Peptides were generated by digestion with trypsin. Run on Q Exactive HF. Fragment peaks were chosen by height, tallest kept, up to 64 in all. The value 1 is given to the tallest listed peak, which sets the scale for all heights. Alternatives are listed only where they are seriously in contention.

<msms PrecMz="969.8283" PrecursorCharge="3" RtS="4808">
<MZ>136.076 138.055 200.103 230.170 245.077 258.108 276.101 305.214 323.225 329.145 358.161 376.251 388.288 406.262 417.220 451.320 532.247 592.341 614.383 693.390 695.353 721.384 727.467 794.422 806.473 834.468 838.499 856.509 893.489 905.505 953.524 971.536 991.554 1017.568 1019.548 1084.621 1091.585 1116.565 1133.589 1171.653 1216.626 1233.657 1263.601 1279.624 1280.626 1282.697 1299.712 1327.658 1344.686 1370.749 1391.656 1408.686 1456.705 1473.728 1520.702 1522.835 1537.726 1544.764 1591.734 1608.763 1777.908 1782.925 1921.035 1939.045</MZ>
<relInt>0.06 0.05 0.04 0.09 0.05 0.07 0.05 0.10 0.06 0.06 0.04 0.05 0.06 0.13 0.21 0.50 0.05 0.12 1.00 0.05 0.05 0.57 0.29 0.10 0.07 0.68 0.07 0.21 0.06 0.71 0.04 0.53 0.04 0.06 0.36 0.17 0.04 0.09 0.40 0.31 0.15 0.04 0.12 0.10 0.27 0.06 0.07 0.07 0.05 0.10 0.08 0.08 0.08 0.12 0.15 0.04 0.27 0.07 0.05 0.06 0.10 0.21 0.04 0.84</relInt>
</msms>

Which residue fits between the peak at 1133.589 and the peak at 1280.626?
That is a gap of 147.037, so it matches methionine (M) with oxidation (residue mass 147.035).

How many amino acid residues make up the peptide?
Number of residues: 19.

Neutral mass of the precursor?
Result 2906.463 Da; calc: (m/z − 1.00728) × 3.

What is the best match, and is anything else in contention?
[TMTpro]-TWELANNM[Oxidation]QEAQSIDEIYK[TMTpro]
Confidence in the match: 0.99

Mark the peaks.
614.383 y2 | 905.505 b5 | 834.468 b4 | 721.384 b3 | 971.536 y5 | 451.320 y1 | 1133.589 b7 | 1019.548 b6 | 1171.653 y7 | 727.467 y3 | 1537.726 b10 | 1280.626 b8 | 856.509 y4 | 1084.621 y6 | 1216.626 b8-CH4SO | 1520.702 b10-NH3 | 406.262 b1 | 1263.601 b8-NH3 | 1473.728 b10-CH4SO | 592.341 b2 | 1370.749 y9 | 305.214 cleaved tag | 1116.565 b7-NH3 | 1408.686 b9 | 1391.656 b9-NH3 | 1299.712 y8 | 258.108 QE internal | 1544.764 b11-CH4SO | 838.499 y4-H2O | 806.473 a4 | 136.076 imm(Y) | 1608.763 b11 | 329.145 QEA internal | 693.390 a3 | 1344.686 b9-CH4SO | 1591.734 b11-NH3 | 276.101 M[Oxidation]Q internal | 245.077 DE internal | 953.524 y5-H2O | 991.554 a6 | 358.161 IDE internal | 200.103 AQ internal

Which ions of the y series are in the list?
y1, y2, y3, y4, y5, y6, y7, y8 and y9.

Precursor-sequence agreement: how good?
Computed m/z 969.8278, giving +0.5 ppm error.